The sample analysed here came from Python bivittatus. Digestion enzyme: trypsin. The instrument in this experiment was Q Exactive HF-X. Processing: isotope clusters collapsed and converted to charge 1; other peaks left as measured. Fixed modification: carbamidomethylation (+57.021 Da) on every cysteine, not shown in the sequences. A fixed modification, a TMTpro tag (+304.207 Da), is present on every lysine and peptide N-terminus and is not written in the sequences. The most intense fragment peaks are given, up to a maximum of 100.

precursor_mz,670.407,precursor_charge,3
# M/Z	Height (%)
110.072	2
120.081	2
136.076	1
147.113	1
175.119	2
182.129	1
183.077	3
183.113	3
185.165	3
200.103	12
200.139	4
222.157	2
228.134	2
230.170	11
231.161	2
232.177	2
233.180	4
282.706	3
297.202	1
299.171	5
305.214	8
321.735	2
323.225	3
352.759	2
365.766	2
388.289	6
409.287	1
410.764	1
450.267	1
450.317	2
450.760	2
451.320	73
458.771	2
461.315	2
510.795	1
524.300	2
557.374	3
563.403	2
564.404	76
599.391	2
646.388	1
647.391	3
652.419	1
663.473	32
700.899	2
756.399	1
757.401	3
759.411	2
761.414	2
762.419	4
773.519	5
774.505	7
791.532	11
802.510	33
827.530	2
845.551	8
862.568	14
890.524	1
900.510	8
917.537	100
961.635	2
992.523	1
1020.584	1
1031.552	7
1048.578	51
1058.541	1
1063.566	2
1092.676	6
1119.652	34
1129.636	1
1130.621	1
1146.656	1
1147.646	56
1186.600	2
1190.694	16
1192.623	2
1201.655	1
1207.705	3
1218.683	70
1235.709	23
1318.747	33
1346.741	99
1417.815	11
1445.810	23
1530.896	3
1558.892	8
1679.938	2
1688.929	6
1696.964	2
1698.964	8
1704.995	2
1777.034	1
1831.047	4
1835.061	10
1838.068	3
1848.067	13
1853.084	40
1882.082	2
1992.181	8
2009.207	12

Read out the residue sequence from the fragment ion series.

Taking the precursor at m/z 670.407 with its charge of 3+, we get a neutral mass of 2008.199 Da.

y ions, from the C-terminus, starting at water plus a proton (19.018):
y1 451.320: +432.302 = K(+304.21)
y2 564.404: +113.084 = L/I
y3 663.473: +99.069 = V
y4 791.532: +128.059 = Q
y5 862.568: +71.036 = A
y6 961.635: +99.067 = V
y7 1092.676: +131.041 = M
y8 1207.705: +115.029 = D
What is left from the last y ion to MH+: 801.50 = a gap of unknown composition

Stepping through the b ions from the N-terminus, beginning from a proton (1.007):
b1 461.315: +460.308 = R with the terminal +304.21
b? 802.510: +341.195 = a gap of unknown composition
b? 917.537: +115.027 = D
b? 1048.578: +131.041 = M
b? 1147.646: +99.068 = V
b? 1218.683: +71.037 = A
b? 1346.741: +128.058 = Q
b? 1445.810: +99.069 = V
b? 1558.892: +113.082 = L/I
From the last b ion to the whole peptide (MH+ - H2O): 432.30 = K(+304.21)

These steps get as far as R(341.195 Da)DMVAQVLK, leaving the gaps open. I and L are not distinguished.

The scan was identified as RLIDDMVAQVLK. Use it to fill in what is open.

- LID: calculated 341.195, observed 341.195
The whole peptide comes to 2008.200 Da, against 2008.199 measured.

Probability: 99%
Peak labels:
200.103: int(AQ)
200.139: int(QV-CO)
228.134: int(QV)
231.161: b1++
282.706: y2++
299.171: int(VAQ)
305.214: tag ion
450.267: b5-H2O++
450.760: b5-NH3++
451.320: y1
461.315: b1
557.374: b2-NH3
564.404: y2
663.473: y3
773.519: y4-H2O
774.505: y4-NH3
791.532: y4
802.510: b4
862.568: y5
900.510: b5-NH3
917.537: b5
961.635: y6
1020.584: a6
1031.552: b6-NH3
1048.578: b6
1092.676: y7
1119.652: a7
1129.636: b7-H2O
1130.621: b7-NH3
1147.646: b7
1190.694: a8
1201.655: b8-NH3
1207.705: y8
1218.683: b8
1318.747: a9
1346.741: b9
1417.815: y10-H2O
1445.810: b10
1530.896: y11-H2O
1558.892: b11
2009.207: prec